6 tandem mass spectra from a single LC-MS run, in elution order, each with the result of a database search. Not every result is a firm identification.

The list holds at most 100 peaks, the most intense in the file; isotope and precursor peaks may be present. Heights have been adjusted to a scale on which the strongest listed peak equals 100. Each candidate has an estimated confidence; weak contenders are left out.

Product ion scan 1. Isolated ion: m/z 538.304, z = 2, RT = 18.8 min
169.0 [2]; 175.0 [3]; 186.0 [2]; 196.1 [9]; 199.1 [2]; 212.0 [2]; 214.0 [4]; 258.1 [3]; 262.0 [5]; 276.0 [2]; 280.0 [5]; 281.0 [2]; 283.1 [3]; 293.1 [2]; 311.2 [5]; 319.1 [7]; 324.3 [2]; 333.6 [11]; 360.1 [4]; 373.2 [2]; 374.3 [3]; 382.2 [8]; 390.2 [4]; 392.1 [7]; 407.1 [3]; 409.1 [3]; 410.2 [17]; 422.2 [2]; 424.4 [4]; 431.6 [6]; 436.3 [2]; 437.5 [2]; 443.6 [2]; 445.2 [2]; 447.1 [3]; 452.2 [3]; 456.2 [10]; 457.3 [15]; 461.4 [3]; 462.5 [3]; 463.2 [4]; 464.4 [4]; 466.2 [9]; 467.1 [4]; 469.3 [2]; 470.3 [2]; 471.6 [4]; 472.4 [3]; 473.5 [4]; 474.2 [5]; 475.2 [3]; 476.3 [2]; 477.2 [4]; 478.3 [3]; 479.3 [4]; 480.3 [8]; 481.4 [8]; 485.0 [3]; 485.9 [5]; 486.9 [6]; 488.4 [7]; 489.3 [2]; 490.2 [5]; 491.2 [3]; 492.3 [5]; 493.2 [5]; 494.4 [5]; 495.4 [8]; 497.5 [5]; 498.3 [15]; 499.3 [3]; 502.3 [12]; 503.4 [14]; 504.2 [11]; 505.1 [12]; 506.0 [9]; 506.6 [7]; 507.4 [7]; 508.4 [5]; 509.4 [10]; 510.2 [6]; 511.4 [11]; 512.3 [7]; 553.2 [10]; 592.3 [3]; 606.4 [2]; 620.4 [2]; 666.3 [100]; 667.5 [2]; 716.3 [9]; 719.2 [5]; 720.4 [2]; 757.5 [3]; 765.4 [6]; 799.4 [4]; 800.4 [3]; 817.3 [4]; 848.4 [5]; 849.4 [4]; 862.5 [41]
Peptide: (fo)-GKPVPIHGSR, probability 0.45; else GK(fo)PVPIHGSR, probability 0.40
Too few site-determining ions to place the modification firmly.
Neutral mass: 1074.593 Da
Interpreted peaks for the leading candidate:
666.3: y6+
862.5: y8+
410.2: b4+
456.2: y4+
196.1: b2-H2O+
382.2: a4+
319.1: y3+
765.4: y7+
311.2: b3+
490.2: b5-NH3+
757.5: b7+
175.0: y1+
620.4: b6+
667.5: y6+ M+1

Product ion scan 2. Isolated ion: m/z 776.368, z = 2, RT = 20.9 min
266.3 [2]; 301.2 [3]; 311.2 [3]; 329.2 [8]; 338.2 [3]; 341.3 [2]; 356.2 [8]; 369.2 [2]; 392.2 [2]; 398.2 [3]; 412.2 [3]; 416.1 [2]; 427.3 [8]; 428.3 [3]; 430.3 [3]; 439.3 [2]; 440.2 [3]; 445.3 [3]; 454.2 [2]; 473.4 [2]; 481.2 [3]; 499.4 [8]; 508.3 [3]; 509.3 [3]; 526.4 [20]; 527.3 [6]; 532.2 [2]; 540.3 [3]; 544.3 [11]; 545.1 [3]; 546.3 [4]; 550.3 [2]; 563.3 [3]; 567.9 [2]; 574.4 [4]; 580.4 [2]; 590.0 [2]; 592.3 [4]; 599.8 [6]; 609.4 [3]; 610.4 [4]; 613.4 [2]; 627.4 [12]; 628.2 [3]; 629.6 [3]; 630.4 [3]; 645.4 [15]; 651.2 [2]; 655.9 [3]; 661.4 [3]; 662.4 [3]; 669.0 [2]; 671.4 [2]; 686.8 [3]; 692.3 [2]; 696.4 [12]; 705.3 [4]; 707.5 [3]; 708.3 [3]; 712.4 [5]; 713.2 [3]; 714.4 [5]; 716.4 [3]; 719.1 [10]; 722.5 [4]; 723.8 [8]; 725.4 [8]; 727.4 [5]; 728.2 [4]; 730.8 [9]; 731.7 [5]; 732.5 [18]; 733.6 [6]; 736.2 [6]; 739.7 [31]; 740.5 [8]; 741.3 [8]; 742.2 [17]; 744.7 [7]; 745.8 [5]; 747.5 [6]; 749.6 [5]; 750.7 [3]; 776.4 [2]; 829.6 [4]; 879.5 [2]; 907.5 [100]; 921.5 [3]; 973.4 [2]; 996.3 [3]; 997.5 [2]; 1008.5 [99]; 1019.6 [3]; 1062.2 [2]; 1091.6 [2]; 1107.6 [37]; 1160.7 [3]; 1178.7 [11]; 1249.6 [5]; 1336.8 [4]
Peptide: SQSAAVTPSSSTS(fo)SAR, probability 0.35; else SQSAAVTPSSSTSS(fo)AR, probability 0.25; else SQSAAVTPSS(fo)STSSAR, probability 0.10; else SQSAAVTPSSS(fo)TSSAR, probability 0.10
Too few site-determining ions to place the modification firmly.
Neutral mass: 1550.721 Da
Interpreted peaks for the leading candidate:
907.5: y9+
1008.5: y10+
1107.6: y11+
526.4: b6-H2O+
645.4: b7+
627.4: b7-H2O+
544.3: b6+
1178.7: y12+
725.4: b8-NH3+
723.8: y15-H2O++
356.2: b4-H2O+
427.3: b5-H2O+
1249.6: y13+
705.3: y7-H2O+
829.6: b9+
628.2: b7-H2O+ M+1
1160.7: y12-H2O+
430.3: y4-H2O+
445.3: b5+

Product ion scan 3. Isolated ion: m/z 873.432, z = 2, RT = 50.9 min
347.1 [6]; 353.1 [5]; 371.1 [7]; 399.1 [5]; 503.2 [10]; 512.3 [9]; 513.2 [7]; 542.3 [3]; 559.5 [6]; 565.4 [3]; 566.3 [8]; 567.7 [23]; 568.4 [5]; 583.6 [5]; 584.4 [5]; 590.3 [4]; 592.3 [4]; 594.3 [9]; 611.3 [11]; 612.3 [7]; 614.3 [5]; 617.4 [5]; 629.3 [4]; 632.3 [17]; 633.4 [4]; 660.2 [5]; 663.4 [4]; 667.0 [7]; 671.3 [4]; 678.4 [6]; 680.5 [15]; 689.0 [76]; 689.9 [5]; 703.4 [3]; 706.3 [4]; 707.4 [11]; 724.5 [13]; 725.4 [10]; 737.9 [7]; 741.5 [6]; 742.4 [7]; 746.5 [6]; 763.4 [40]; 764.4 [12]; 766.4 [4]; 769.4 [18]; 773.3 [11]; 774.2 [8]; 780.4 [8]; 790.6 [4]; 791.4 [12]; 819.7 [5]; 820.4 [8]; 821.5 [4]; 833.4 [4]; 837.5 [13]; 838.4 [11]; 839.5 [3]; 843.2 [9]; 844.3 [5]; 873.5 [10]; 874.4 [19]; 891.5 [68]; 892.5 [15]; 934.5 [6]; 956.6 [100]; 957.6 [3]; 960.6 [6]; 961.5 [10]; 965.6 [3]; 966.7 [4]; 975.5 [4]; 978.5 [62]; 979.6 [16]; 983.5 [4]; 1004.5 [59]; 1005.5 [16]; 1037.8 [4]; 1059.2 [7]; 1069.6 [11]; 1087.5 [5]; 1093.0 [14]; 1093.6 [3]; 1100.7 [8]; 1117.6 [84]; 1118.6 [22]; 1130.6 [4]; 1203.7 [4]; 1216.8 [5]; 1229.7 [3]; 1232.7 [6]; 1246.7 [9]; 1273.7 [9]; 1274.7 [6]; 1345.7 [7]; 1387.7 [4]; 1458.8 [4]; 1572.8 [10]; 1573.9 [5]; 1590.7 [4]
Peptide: EAASNGVLIQMEK(fo)GDR, probability 0.90
Modifications: formylation on K13 | Monoisotopic mass: 1744.8414 Da | Neutral mass: 1744.849 Da
Interpreted peaks:
1117.6: y9+
891.5: y7+
1004.5: y8+
763.4: y6+
1118.6: y9+ M+1
632.3: y5+
1005.5: y8+ M+1
892.5: y7+ M+1
724.5: b8-H2O+
837.5: b9-H2O+
764.4: y6+ M+1
611.3: b7-H2O+
503.2: y4+
1273.7: y11+
512.3: b6-H2O+
1100.7: y9-NH3+
742.4: b8+
347.1: y3+
1274.7: y11+ M+1
1216.8: y10+
614.3: y5-H2O+
1387.7: y12+
629.3: b7+
633.4: y5+ M+1
983.5: b10+
965.6: b10-H2O+

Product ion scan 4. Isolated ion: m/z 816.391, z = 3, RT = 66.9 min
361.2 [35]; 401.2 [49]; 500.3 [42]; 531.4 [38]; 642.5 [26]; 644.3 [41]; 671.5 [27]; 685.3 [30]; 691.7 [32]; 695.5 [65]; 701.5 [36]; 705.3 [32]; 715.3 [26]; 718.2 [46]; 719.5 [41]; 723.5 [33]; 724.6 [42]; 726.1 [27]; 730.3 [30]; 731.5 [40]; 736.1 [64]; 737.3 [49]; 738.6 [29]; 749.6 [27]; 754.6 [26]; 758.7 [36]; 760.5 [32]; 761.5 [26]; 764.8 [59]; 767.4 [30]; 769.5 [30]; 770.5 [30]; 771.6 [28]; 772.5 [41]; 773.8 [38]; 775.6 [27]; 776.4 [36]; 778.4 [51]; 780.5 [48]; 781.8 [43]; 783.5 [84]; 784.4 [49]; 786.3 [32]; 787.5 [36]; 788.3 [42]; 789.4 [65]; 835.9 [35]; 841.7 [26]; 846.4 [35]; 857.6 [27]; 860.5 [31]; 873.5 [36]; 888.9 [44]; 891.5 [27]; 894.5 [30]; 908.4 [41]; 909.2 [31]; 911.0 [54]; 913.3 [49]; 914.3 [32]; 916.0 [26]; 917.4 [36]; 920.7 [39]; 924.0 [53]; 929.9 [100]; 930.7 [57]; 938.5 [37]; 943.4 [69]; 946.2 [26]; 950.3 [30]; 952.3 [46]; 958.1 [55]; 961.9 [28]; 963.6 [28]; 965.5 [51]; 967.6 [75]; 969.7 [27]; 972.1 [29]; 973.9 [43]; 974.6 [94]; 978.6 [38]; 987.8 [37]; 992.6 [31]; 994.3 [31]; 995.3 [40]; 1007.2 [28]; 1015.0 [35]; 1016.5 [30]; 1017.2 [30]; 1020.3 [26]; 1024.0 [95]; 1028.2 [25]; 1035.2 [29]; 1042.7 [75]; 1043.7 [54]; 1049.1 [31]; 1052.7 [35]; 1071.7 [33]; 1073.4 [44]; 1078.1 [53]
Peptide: (fo)-C(cam)LVVC(cam)DSNPTSDPTGTALGISVR, probability 0.85
Modifications: formylation on the N-terminus, carbamidomethylation on C1 and carbamidomethylation on C5 | Monoisotopic mass: 2446.1468 Da | Neutral mass: 2446.151 Da
Interpreted peaks:
1024.0: y20++
974.6: y10+ or y19++
401.2: b3+
1073.4: b9+ or y21++
500.3: b4+
644.3: y6+
531.4: y5+
873.5: y9+
361.2: y3+
1071.7: y11+
894.5: y18++
1035.2: b20-H2O++
715.3: y7+

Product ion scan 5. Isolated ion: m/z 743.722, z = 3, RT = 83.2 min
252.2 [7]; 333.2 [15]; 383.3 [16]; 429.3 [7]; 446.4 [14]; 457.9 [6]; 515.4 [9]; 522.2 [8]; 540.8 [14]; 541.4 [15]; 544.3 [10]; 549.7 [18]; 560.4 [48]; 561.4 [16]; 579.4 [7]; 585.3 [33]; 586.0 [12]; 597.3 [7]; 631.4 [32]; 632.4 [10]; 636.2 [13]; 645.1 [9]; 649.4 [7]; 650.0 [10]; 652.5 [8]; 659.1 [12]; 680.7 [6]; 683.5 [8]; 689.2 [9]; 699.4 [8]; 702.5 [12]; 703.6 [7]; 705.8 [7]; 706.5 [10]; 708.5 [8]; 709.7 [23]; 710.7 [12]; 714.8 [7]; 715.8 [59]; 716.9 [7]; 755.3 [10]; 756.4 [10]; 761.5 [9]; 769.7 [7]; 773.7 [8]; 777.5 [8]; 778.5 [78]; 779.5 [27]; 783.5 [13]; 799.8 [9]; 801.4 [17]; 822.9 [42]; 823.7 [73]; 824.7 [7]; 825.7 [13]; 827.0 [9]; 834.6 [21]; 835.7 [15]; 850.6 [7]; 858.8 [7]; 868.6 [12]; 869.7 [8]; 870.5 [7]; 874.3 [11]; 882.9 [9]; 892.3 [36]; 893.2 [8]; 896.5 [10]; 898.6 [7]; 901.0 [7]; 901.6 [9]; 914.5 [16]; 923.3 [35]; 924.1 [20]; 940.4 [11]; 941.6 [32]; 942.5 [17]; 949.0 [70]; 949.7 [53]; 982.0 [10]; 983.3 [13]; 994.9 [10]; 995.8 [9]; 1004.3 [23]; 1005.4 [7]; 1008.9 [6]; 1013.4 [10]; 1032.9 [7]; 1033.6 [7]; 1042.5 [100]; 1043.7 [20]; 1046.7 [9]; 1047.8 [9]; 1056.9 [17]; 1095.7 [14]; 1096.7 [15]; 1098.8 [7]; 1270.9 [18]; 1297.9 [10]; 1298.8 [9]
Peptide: (fo)-VSTIDGTVITTATYFANLWK, probability 0.40; else VS(fo)TIDGTVITTATYFANLWK, probability 0.25; else VST(fo)IDGTVITTATYFANLWK, probability 0.15
Too few site-determining ions to place the modification firmly.
Neutral mass: 2228.144 Da
Interpreted peaks for the leading candidate:
1042.5: y8+ or b19++
778.5: y6+
949.0: b18++
560.4: y4+
892.3: b17++ or y16-H2O++
585.3: b12-H2O++
631.4: y5+
941.6: y7+
779.5: y6+ M+1
801.4: b8+
942.5: y7+ M+1
561.4: y4+ M+1
914.5: b9+
333.2: y2+
446.4: y3+
702.5: b7+
544.3: b5+
896.5: b9-H2O+
632.4: y5+ M+1
645.1: b13++
649.4: y11-H2O++
714.8: y12++
703.6: b7+ M+1
901.0: y16++

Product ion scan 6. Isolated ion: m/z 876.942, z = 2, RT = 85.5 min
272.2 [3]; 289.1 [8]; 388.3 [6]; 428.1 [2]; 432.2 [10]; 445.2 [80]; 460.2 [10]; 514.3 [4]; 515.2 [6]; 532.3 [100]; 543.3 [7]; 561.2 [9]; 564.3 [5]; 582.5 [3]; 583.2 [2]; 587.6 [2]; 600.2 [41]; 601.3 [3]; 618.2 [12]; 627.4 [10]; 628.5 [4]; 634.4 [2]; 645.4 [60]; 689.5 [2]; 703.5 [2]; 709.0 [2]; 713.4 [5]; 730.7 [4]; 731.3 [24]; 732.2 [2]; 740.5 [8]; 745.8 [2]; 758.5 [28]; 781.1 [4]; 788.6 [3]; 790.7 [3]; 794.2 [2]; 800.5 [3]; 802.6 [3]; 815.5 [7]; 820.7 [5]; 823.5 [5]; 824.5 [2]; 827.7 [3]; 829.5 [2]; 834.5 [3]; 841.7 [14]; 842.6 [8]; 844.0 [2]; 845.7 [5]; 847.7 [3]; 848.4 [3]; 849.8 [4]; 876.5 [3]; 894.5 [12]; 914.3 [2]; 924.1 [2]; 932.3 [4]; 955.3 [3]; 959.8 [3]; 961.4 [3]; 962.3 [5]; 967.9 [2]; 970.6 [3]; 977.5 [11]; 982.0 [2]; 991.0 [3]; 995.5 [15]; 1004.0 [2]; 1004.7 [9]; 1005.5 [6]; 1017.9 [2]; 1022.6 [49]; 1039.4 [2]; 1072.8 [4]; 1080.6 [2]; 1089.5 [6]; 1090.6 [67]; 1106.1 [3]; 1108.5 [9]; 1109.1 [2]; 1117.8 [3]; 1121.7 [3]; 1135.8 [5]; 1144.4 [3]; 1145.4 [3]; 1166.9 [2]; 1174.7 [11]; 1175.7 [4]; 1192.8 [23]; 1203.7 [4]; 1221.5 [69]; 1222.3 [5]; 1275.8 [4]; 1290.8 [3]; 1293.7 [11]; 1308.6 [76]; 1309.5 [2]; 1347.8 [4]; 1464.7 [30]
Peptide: (fo)-MNWTGLYTLLSGVNR, probability 0.90
Modifications: formylation on the N-terminus | Monoisotopic mass: 1751.8665 Da | Neutral mass: 1751.869 Da
Interpreted peaks:
532.3: y5+
445.2: y4+
1308.6: b11+
1221.5: b10+
1090.6: b9-H2O+
645.4: y6+
1022.6: y9+
600.2: b5-H2O+
1464.7: b13+
758.5: y7+
731.3: b6+
1192.8: y11+
995.5: b8+
894.5: b7+
618.2: b5+
977.5: b8-H2O+
1293.7: y12+
1174.7: y11-H2O+
460.2: b3+
627.4: y6-H2O+
432.2: a3+
1004.7: y9-H2O+
1108.5: b9+
561.2: b4+
289.1: y2+
543.3: b4-H2O+
388.3: y3+
628.5: y6-H2O+ M+1
514.3: y5-H2O+
272.2: y2-NH3+
1309.5: b11+ M+1
732.2: b6+ M+1
1080.6: a9+

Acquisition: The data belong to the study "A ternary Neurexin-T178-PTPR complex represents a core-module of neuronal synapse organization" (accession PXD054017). The study covers Mus musculus and Rattus norvegicus. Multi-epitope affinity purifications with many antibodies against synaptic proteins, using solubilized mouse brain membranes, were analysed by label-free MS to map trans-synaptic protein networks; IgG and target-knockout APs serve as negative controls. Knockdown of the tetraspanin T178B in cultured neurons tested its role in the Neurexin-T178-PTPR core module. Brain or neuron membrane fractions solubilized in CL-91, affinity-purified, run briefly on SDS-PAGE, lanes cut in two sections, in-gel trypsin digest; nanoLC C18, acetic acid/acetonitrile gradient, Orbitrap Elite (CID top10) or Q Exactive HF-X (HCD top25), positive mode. The sample: material: brain membrane fraction; treatment: affinity purification with anti-NRX1-3; method: Orbitrap Elite, CID top10. Protease: trypsin. The fragments were produced by CID. Fragment masses are of low resolution, good to about 0.5 m/z.